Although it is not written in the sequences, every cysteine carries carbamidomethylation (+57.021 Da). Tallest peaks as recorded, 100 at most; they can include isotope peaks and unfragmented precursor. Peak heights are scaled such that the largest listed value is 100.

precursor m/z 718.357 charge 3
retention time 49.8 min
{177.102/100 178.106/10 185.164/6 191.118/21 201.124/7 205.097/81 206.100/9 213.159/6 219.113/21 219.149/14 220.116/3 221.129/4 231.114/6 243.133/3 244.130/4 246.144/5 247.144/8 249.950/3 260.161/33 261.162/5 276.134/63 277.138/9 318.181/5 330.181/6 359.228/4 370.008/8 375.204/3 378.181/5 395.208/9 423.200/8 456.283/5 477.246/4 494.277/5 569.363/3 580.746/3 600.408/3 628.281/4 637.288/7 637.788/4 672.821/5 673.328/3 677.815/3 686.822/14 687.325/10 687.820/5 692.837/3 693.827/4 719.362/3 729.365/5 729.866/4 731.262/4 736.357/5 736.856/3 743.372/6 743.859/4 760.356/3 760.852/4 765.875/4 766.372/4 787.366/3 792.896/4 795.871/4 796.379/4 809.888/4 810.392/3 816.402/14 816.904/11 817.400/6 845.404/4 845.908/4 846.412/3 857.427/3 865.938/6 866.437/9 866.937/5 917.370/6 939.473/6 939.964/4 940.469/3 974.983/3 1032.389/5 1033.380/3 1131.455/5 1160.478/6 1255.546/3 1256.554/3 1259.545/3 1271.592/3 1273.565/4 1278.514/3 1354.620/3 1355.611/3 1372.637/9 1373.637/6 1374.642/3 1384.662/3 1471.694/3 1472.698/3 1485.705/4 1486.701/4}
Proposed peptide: GFAFVTFDDHDSVDKIVIQ, 0.99
Mods: none
Formula: C99H145N23O31
Cleavages seen: 8 of 18
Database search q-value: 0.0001
Precursor neutral mass: 2152.049 Da
Cleavage: one end was not made by the enzyme
Order not shown by the fragments: G1-F2, F7-D14, K15-I16, I18-Q19
What each peak is:
177.102	a2
178.106	a2 isotope
185.164	int. IV-CO
191.118	int. FA-CO
201.124	int. VT
205.097	b2
206.100	b2 isotope
213.159	int. IV
219.113	int. FA
219.149	int. FV-CO
220.116	int. FA isotope
243.133	y2-NH3
244.130	int. DK
247.144	int. FV
260.161	y2
261.162	y2 isotope
276.134	b3
277.138	b3 isotope
318.181	int. AFV
359.228	y3
395.208	a4
423.200	b4
456.283	int. VDKI
600.408	y5
765.875	y13 2+
766.372	y13 2+ isotope
816.402	y14 2+
816.904	y14 2+ isotope
817.400	y14 2+ 2nd isotope
857.427	y15-NH3 2+
865.938	y15 2+
866.437	y15 2+ isotope
866.937	y15 2+ 2nd isotope
939.473	y16 2+
974.983	y17 2+

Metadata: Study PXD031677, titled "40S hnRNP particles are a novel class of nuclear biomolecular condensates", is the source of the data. The sample was prepared from Homo sapiens. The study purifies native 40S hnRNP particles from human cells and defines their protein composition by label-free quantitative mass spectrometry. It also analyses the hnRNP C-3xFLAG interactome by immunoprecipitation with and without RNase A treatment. Protein cleavage by trypsin.